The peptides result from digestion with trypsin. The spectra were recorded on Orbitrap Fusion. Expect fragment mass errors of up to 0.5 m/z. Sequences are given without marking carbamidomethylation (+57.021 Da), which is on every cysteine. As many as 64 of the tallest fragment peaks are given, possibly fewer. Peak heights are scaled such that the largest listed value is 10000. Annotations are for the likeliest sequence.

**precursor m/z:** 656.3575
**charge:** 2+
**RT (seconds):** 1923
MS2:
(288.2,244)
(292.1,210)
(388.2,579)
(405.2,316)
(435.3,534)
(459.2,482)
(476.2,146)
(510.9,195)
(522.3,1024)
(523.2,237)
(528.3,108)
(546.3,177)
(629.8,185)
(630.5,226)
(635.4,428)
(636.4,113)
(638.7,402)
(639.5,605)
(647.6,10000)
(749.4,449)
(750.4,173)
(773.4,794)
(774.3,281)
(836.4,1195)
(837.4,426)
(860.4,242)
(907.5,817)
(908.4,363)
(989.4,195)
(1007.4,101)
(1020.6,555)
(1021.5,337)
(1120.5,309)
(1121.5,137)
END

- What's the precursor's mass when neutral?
  In daltons, 1310.700, from (m/z − 1.00728) × 2.

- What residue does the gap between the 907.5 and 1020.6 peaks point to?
  Delta = 113.1; match: leucine or isoleucine (L/I) (residue mass 113.1).

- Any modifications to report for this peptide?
  No.

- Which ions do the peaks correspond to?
    288.2 y2
  435.3 y3
  522.3 y4
  635.4 y5
  749.4 y6
  836.4 y7
  907.5 y8
  1020.6 y9
  292.1 b2
  405.2 b3
  476.2 b4
  388.2 b3-NH3
  459.2 b4-NH3
  546.3 b5-NH3
  773.4 b7-NH3
  860.4 b8-NH3
  1120.5 b10-NH3
  647.6 precursor-H2O 2+
  523.2 y4 iso1
  636.4 y5 iso1
  750.4 y6 iso1
  774.3 b7-NH3 iso1
  837.4 y7 iso1
  908.4 y8 iso1
  1021.5 y9 iso1
  1121.5 b10-NH3 iso1

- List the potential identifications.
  {"QYLASNLSFIR": 0.99}

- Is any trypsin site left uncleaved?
  Missed sites: 0.

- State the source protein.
  cysteine-S-conjugate beta-lyase (B2M23_08260, A0AAC9W309), residues 295 to 305; it is shared, with other genes numbering 1.

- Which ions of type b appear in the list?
  b2, b3 and b4.

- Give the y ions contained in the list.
  y2, y3, y4, y5, y6, y7, y8 and y9.